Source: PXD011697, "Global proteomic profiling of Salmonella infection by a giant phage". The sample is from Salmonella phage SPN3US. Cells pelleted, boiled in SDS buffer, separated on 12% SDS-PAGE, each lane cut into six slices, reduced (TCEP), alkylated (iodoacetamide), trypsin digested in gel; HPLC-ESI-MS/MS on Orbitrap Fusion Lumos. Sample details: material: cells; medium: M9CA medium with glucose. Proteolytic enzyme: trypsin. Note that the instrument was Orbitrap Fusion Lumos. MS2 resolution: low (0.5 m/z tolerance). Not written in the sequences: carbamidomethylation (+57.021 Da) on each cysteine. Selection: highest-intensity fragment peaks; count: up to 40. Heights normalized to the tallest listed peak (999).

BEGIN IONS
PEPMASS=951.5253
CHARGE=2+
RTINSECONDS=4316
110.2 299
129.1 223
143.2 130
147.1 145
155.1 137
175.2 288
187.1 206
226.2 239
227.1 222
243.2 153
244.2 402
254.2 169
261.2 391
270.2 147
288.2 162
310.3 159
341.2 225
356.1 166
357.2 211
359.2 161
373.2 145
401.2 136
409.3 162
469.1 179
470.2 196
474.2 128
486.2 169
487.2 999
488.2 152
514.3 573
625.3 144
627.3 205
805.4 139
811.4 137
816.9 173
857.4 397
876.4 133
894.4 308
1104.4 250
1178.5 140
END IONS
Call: [Delta:H(2)C(2)]-KGFEYATAPLVVIPENK
Probability: 75%
Measured neutral mass: 1901.036 Da
Annotated peaks:
487.2 → y4
244.2 → y2-17
261.2 → y2
894.4 → b8
341.2 → b3-18
129.1 → y1-18
470.2 → y4-17 or b4-18
359.2 → b3
488.2 → b4
147.1 → y1
373.2 → y3-17
805.4 → b7-18
155.1 → b1
876.4 → b8-18